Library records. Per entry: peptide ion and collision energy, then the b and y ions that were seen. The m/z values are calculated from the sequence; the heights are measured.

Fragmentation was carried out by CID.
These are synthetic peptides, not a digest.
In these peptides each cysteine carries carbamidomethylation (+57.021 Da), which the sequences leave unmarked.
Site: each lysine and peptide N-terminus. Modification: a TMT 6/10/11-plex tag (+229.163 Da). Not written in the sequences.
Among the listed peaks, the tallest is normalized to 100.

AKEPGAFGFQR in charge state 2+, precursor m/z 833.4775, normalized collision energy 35
301.207(3.0) = b1
303.178(1.0) = y2
471.295(3.0) = b5²⁺
506.813(7.0) = b6²⁺
507.267(6.0) = y4
580.347(8.0) = b7²⁺
608.858(13.0) = b8²⁺
654.336(6.0) = y5
658.465(23.0) = b2
682.392(17.0) = b9²⁺
683.377(10.0) = y10²⁺
725.373(5.0) = y6
746.422(26.0) = b10²⁺
782.394(4.0) = y7
787.508(75.0) = b3
879.447(100.0) = y8
884.561(2.0) = b4
941.582(5.0) = b5
1008.490(12.0) = y9
1012.619(9.0) = b6
1159.688(7.0) = b7
1216.709(4.0) = b8
1363.777(4.0) = b9
1365.748(8.0) = y10
1491.836(17.0) = b10

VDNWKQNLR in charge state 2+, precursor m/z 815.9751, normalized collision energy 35
288.203(2.0) = y2
329.239(6.0) = b1
402.246(2.0) = y3
444.266(33.0) = b2
530.305(6.0) = y4
537.325(3.0) = y6²⁺
551.326(1.0) = b5²⁺
558.308(5.0) = b3
594.346(100.0) = y7²⁺
615.356(3.0) = b6²⁺
651.859(7.0) = y8²⁺
672.377(14.0) = b7²⁺
728.919(19.0) = b8²⁺
744.388(4.0) = b4
887.562(8.0) = y5
1073.642(8.0) = y6
1101.646(3.0) = b5
1187.685(34.0) = y7
1229.704(3.0) = b6
1302.712(13.0) = y8
1343.747(4.0) = b7
1456.831(10.0) = b8

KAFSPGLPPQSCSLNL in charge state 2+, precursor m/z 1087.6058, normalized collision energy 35
587.428(4.0) = b1
628.892(1.0) = b8²⁺
658.465(4.0) = b2
741.448(2.0) = b10²⁺
784.964(2.0) = b11²⁺
805.534(9.0) = b3
864.979(2.0) = b12²⁺
892.566(22.0) = b4
908.495(8.0) = b13²⁺
918.435(3.0) = y8
965.037(12.0) = b14²⁺
1015.488(87.0) = y9
1022.059(29.0) = b15²⁺
1046.640(8.0) = b6
1128.572(1.0) = y10
1159.724(100.0) = b7
1256.777(3.0) = b8
1282.646(15.0) = y12
1369.678(3.0) = y13
1481.888(4.0) = b10
1568.920(2.0) = b11

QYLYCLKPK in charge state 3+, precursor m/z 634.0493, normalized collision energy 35
358.229(20.0) = b1
376.276(10.0) = y1
415.797(16.0) = y3²⁺
472.339(17.0) = y4²⁺
473.328(100.0) = y2
521.292(21.0) = b2
552.354(17.0) = y5²⁺
690.428(21.0) = y7²⁺
714.410(74.0) = b7²⁺
762.936(3.0) = b8²⁺
771.960(75.0) = y8²⁺
797.440(12.0) = b4
830.586(6.0) = y3
943.670(2.0) = y4
957.470(6.0) = b5
1070.554(9.0) = b6
1103.701(3.0) = y5
1266.764(2.0) = y6
1427.812(1.0) = b7

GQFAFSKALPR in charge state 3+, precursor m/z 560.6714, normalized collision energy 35
175.119(5.8) = y1
272.172(9.6) = y2
287.192(3.8) = b1
385.256(3.8) = y3
407.279(3.8) = y5²⁺
415.250(13.5) = b2
450.795(7.7) = y6²⁺
456.293(3.8) = y4
524.329(11.5) = y7²⁺
612.861(38.5) = b7²⁺
633.356(36.5) = b4
648.379(100.0) = b8²⁺
697.411(13.5) = y10²⁺
704.921(98.1) = b9²⁺
753.448(28.9) = b10²⁺
780.424(5.8) = b5
900.583(3.8) = y6
1118.688(1.9) = y8

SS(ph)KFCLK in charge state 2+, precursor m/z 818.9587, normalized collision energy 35
317.202(9.0) = b1
376.276(100.0) = y1
398.733(10.0) = y4²⁺
484.201(15.0) = b2
489.360(42.0) = y2
494.767(2.0) = b4²⁺
574.782(25.0) = b5²⁺
577.362(46.0) = y5²⁺
631.324(72.0) = b6²⁺
649.390(47.0) = y3
660.861(17.0) = y6²⁺
796.459(83.0) = y4
841.458(6.0) = b3
988.527(16.0) = b4
1148.557(3.0) = b5
1153.717(71.0) = y5
1261.642(23.0) = b6
1320.715(2.0) = y6

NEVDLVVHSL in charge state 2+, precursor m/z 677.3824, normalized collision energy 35
356.193(7.0) = y3
391.724(2.0) = y7²⁺
455.261(3.0) = y4
473.256(2.0) = b2
554.330(17.0) = y5
568.319(14.0) = b8²⁺
572.324(1.0) = b3
611.835(100.0) = b9²⁺
667.414(4.0) = y6
687.351(9.0) = b4
782.441(2.0) = y7
800.435(7.0) = b5
899.504(19.0) = b6
998.572(36.0) = b7

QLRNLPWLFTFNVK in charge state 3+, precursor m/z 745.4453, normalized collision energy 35
314.211(4.0) = b3²⁺
358.229(4.0) = b1
368.731(1.0) = y4²⁺
371.232(8.0) = b4²⁺
376.276(44.0) = y1
419.255(3.0) = y5²⁺
427.774(8.0) = b5²⁺
471.313(3.0) = b2
475.344(23.0) = y2
476.301(21.0) = b6²⁺
492.789(2.0) = y6²⁺
549.331(2.0) = y7²⁺
569.340(59.0) = b7²⁺
589.387(43.0) = y3
625.882(100.0) = b8²⁺
627.414(19.0) = b3
642.371(2.0) = y8²⁺
690.898(11.0) = y9²⁺
699.416(87.0) = b9²⁺
749.940(16.0) = b10²⁺
804.461(2.0) = y11²⁺
823.474(24.0) = b11²⁺
837.503(58.0) = y5
854.541(16.0) = b5
880.496(55.0) = b12²⁺
882.512(5.0) = y12²⁺
930.030(31.0) = b13²⁺
939.054(8.0) = y13²⁺
951.594(2.0) = b6
984.572(34.0) = y6
1097.656(7.0) = y7
1137.673(10.0) = b7
1250.757(11.0) = b8
1283.735(1.0) = y8
1380.788(2.0) = y9
1397.826(4.0) = b9
1498.873(2.0) = b10